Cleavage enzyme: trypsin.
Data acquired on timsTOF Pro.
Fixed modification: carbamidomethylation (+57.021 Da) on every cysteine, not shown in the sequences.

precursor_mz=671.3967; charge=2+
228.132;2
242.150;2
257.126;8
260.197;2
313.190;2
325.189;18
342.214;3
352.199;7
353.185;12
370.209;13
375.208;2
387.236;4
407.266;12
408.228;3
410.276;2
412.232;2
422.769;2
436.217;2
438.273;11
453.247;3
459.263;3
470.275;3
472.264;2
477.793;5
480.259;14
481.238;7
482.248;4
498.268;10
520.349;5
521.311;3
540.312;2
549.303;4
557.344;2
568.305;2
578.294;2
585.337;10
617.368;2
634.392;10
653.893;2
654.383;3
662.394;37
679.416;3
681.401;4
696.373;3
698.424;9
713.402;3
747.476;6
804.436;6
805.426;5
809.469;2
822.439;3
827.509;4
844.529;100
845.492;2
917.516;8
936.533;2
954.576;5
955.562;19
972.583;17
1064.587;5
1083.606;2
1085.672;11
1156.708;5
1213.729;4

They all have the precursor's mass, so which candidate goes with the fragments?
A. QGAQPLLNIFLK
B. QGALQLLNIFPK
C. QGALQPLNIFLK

C, namely QGALQPLNIFLK. Ion matches (b and y): 10 for A, 9 for B and 15 for C.

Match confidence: 99%
Peak identities:
260.20: y_2+
407.27: y_3+
520.35: y_4+
634.39: y_5+
747.48: y_6+
844.53: y_7+
422.77: y_7++
972.58: y_8+
1085.67: y_9+
1156.71: y_10+
1213.73: y_11+
257.13: b_3+
370.21: b_4+
498.27: b_5+
822.44: b_8+
617.37: y_5-NH3+
827.51: y_7-NH3+
955.56: y_8-NH3+
352.20: b_4-H2O+
353.19: b_4-NH3+
480.26: b_5-H2O+
481.24: b_5-NH3+
578.29: b_6-NH3+
804.44: b_8-H2O+
805.43: b_8-NH3+
917.52: b_9-H2O+
1064.59: b_10-H2O+
342.21: a_4+
470.28: a_5+
662.39: precursor-H2O++
228.13: int LN
242.15: int LQ
313.19: int ALQ
325.19: int PLN
438.27: int PLNI
453.25: int QPLN
585.34: int PLNIF
698.42: int PLNIFL